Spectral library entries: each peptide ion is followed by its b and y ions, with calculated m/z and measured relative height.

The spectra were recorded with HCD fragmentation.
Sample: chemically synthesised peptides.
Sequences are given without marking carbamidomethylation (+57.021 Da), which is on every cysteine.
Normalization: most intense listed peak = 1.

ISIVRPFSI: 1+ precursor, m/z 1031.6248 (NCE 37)
201.123|0.290 b2
219.134|0.050 y2
314.207|0.180 b3
366.202|0.050 y3
413.276|0.070 b4
463.255|0.200 y4
569.377|0.440 b5
619.356|0.050 y5
718.425|0.040 y6
813.498|0.050 b7
831.509|0.060 y7
900.530|0.090 b8
918.541|1.000 y8

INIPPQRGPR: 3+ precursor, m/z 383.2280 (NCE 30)
175.119|0.050 y1
228.134|0.220 b2
329.193|0.030 y3
355.706|0.230 y6²⁺
404.233|1.000 y7²⁺
460.775|0.300 y8²⁺
487.283|0.020 b9²⁺
517.796|0.460 y9²⁺
710.406|0.070 y6
807.458|0.080 y7

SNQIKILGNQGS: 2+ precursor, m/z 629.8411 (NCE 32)
106.050|0.140 y1
163.071|0.140 y2
202.082|0.570 b2
291.130|0.220 y3
330.141|1.000 b3
405.173|0.060 y4
443.225|0.490 b4
462.194|0.090 y5
484.780|0.100 b9²⁺
548.809|0.240 b10²⁺
571.320|0.090 b5
575.278|0.150 y6
577.320|0.130 b11²⁺
684.404|0.590 b6
688.362|0.080 y7
797.488|0.560 b7
816.457|0.540 y8
854.509|0.210 b8
929.541|0.320 y9
968.552|0.250 b9
1057.600|0.100 y10

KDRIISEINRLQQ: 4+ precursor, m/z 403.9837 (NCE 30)
147.076|0.705 y1
200.619|0.021 b3²⁺
244.129|0.021 b2
257.161|0.053 b4²⁺
275.135|0.021 y2
313.703|0.263 b5²⁺
357.219|0.200 b6²⁺
388.219|0.042 y3
400.230|0.147 b3
409.239|1.000 b10³⁺
421.740|0.916 b7²⁺
446.933|0.316 b11³⁺
478.282|0.232 b8²⁺
489.619|0.284 b12³⁺
513.314|0.158 b4
535.304|0.116 b9²⁺
544.320|0.074 y4
613.354|0.526 b10²⁺
626.398|0.200 b5
658.363|0.147 y5
669.896|0.474 b11²⁺
685.399|0.042 y11²⁺
733.926|0.042 b12²⁺
842.473|0.284 b7
955.557|0.021 b8

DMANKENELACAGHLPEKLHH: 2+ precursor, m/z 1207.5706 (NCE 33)
156.077|0.530 y1
247.075|0.220 b2
293.136|0.410 y2
318.112|0.180 b3
406.220|0.160 y3
432.155|0.110 b4
534.315|0.170 y4
560.250|0.080 b5
663.357|0.040 y5
685.343|0.020 y12²⁺
689.292|0.250 b6
760.410|1.000 y6
771.327|0.010 b14²⁺
803.335|0.080 b7
873.494|0.180 y7
927.949|0.030 y16²⁺
932.378|0.110 b8
991.997|0.060 y17²⁺
1004.964|0.030 b18²⁺
1010.553|0.090 y8
1045.462|0.050 b9
1049.018|0.060 y18²⁺
1061.506|0.040 b19²⁺
1067.574|0.140 y9
1084.537|0.040 y19²⁺
1130.036|0.250 b20²⁺
1138.612|0.130 y10
1150.057|0.070 y20²⁺
1298.642|0.100 y11
1369.679|0.110 y12
1482.763|0.040 y13
1541.647|0.030 b14

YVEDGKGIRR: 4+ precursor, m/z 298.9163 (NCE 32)
175.119|0.440 y1
222.656|0.040 y3²⁺
229.486|0.100 y6³⁺
251.166|0.540 y4²⁺
263.139|0.040 b2
267.828|0.040 y7³⁺
315.214|0.130 y5²⁺
343.725|1.000 y6²⁺
401.238|0.360 y7²⁺
465.759|0.300 y8²⁺
501.326|0.090 y4

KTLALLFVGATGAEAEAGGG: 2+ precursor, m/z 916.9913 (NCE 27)
133.061|0.200 y2
190.082|0.160 y3
261.119|0.410 y4
390.162|0.170 y5
414.271|0.140 b4
461.199|0.160 y6
527.355|0.380 b5
558.345|0.050 b11²⁺
586.856|0.040 b12²⁺
590.242|0.070 y7
622.374|0.120 b13²⁺
640.439|0.670 b6
686.895|0.390 b14²⁺
718.300|0.100 y9
722.414|0.250 b15²⁺
786.935|0.300 b16²⁺
787.508|0.500 b7
819.348|0.170 y10
822.454|0.140 b17²⁺
850.965|0.050 b18²⁺
879.475|0.090 b19²⁺
886.576|1.000 b8
943.598|0.120 b9
947.406|0.370 y12
1014.635|0.380 b10
1046.475|0.210 y13
1115.682|0.210 b11
1172.704|0.100 b12
1193.543|0.120 y14
1243.741|0.250 b13
1372.783|0.190 b14
1443.821|0.120 b15